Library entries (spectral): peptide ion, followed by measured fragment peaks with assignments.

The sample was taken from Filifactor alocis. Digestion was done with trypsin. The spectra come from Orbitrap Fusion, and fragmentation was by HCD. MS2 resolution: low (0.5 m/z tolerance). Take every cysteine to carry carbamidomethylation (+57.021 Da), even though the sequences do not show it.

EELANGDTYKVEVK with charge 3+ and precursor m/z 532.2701
BEGIN PEAKS
147.08|158 = y1
157.07|232
158.14|84
175.10|95
185.02|490
186.11|107
189.12|81
228.17|154 = y2-H2O
231.17|338 = a2
241.12|168 = b2-H2O
246.13|277 = y2
259.09|213 = b2
260.11|105
271.14|91
289.14|159
354.11|210 = b3-H2O
354.99|88
356.69|86
375.23|132 = y3
383.23|137
401.32|424
404.02|128
405.20|119
417.57|107
430.66|133
431.35|88
433.74|213 = y7²⁺
437.31|87
446.42|99
455.23|81
456.22|88 = y4-H2O
474.35|93 = y4
475.38|96
488.39|116
491.49|113 = y8²⁺
517.16|105
519.72|504 = y9²⁺
520.73|206
546.64|83
559.13|185
568.46|264
576.89|1000 = y10²⁺
577.75|148
602.35|99 = y5
603.49|299
604.42|153
605.41|154
612.46|921 = y11²⁺
618.15|229
619.15|202
668.94|168 = y12²⁺
724.29|94
746.32|104
765.34|112 = y6
801.34|130
878.40|263
879.38|135
949.45|204
950.35|82
978.37|107
979.40|120
981.57|219 = y8
1038.45|178 = y9
1039.56|160
END PEAKS
Est. probability: 0.99

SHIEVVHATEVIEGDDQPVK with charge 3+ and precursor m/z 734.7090
BEGIN PEAKS
147.00|103 = y1
197.01|98 = a2
208.07|123
209.07|120
225.01|604 = b2
243.12|165
338.09|141 = b3
339.07|99
343.20|364 = y3
401.62|511 = b7²⁺ or b11³⁺
402.42|164
416.04|103
437.15|177 = b8²⁺
438.11|175
453.12|136
467.18|137 = b4
471.26|108 = y4
478.64|114
487.86|355 = b9²⁺
488.71|96
492.21|137
499.38|102
509.09|112
543.57|493
552.39|1000 = b10²⁺
553.24|175
566.35|165 = b5
579.74|165
581.90|97
586.34|252 = y5
587.43|105 = y5 M+1
588.18|110
594.14|112
601.91|703 = b11²⁺
619.51|99
637.37|140 = a6
647.33|143 = b6-H2O
649.70|179
654.32|107
665.36|245 = b6 or y12²⁺
723.13|222 = b13²⁺
758.32|507 = y7
759.34|298 = y7 M+1
769.32|269 = y14²⁺
802.44|98 = b7
806.47|99
818.64|104
819.58|101
865.58|113
887.39|522 = y8
888.39|186 = y8 M+1
933.26|245 = y17²⁺
981.46|108
989.57|473 = y18²⁺
1000.30|485 = y9
1001.16|221 = y9 M+1
1002.32|123
1099.38|188 = y10
1100.42|170
1101.61|107
1202.43|101 = b11
1329.47|143 = y12
1330.30|198
1400.54|129 = y13
END PEAKS
Est. probability: 0.99

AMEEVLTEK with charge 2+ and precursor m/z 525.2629
BEGIN PEAKS
147.08|97 = y1
154.12|45
171.06|274
172.16|44
175.00|987 = a2
176.09|56
197.09|50
199.05|237
203.08|268 = b2
228.11|77
231.19|39
233.07|71
241.16|72
258.04|53 = y2-H2O
259.06|132 = y2-NH3
261.13|80
276.12|101 = y2
295.19|74 = y5²⁺
332.14|95 = b3
340.20|55
358.04|119
377.09|366 = y3
378.08|80 = y3 M+1
390.08|71
407.19|77
425.26|44
432.00|46
434.19|53
456.45|47
461.12|45 = b4
471.35|57
472.14|126
473.07|71
488.29|63
489.45|86
490.30|389 = y4
491.25|81 = y4 M+1
509.09|129
554.43|71
564.27|46
572.30|60 = y5-NH3
574.37|197
589.36|224 = y5
590.41|47 = y5 M+1
622.67|42
631.36|113
632.16|46
674.31|51
688.12|205
688.92|88
701.31|80 = y6-NH3
718.28|341 = y6
719.16|131 = y6 M+1
737.98|57
816.22|45
829.38|215 = y7-H2O
830.34|58
847.31|1000 = y7
848.35|491 = y7 M+1
860.37|109
861.24|58
896.95|43
978.41|78 = y8
1016.42|84
END PEAKS
Est. probability: 0.99